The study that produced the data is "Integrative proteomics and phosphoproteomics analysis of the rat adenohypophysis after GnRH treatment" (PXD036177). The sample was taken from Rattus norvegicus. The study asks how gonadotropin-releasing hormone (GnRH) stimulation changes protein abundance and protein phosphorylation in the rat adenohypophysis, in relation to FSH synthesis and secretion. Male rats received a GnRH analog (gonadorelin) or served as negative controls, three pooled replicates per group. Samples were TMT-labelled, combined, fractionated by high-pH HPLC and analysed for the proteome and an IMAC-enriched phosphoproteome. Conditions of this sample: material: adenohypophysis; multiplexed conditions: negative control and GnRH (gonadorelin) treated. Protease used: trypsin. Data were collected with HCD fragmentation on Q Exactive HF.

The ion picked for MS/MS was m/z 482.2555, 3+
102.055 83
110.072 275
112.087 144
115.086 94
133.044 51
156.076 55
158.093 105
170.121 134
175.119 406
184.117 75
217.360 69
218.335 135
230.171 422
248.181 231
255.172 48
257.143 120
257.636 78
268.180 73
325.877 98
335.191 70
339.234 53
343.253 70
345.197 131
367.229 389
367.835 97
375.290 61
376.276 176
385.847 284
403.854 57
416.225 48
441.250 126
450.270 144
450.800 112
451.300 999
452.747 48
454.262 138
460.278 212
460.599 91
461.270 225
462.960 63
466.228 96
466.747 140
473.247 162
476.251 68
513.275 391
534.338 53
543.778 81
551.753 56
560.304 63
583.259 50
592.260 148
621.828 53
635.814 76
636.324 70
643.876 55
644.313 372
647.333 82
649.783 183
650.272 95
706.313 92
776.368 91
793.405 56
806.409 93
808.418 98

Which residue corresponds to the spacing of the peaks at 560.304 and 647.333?
Delta = 87.029; match: serine (S) (residue mass 87.032).

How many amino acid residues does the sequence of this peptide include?
Residues: 11.

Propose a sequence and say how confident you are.
[TMT6plex]-IC[Carbamidomethyl]GSERPGPSR, probability 99%

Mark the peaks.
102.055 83 imm E
110.072 275 ?
112.087 144 imm R-NH3
115.086 94 ?
133.044 51 imm C(cam)
156.076 55 ?
158.093 105 y1-NH3
170.121 134 ?
175.119 406 y1
184.117 75 ?
217.360 69 ?
218.335 135 ?
230.171 422 tag ion
248.181 231 ?
255.172 48 ?
257.143 120 y5++
257.636 78 ?
268.180 73 ?
325.877 98 ?
335.191 70 y6++
339.234 53 ?
343.253 70 b1
345.197 131 ?
367.229 389 ?
367.835 97 ?
375.290 61 ?
376.276 176 ?
385.847 284 ?
403.854 57 ?
416.225 48 y4
441.250 126 ?
450.270 144 ?
450.800 112 ?
451.300 999 ?
452.747 48 ?
454.262 138 ?
460.278 212 ?
460.599 91 ?
461.270 225 ?
462.960 63 ?
466.228 96 ?
466.747 140 b6++
473.247 162 ?
476.251 68 parent-H2O+++
513.275 391 y5
534.338 53 ?
543.778 81 b8++
551.753 56 y10++
560.304 63 b3
583.259 50 ?
592.260 148 ?
621.828 53 ?
635.814 76 b10++
636.324 70 ?
643.876 55 ?
644.313 372 ?
647.333 82 b4
649.783 183 ?
650.272 95 ?
706.313 92 ?
776.368 91 b5
793.405 56 ?
806.409 93 ?
808.418 98 ?

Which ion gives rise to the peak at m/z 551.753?
Peak m/z 551.753 -> y10++: the last 10 residues (CGSERPGPSR), charge 2+.

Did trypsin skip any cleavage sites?
None were missed.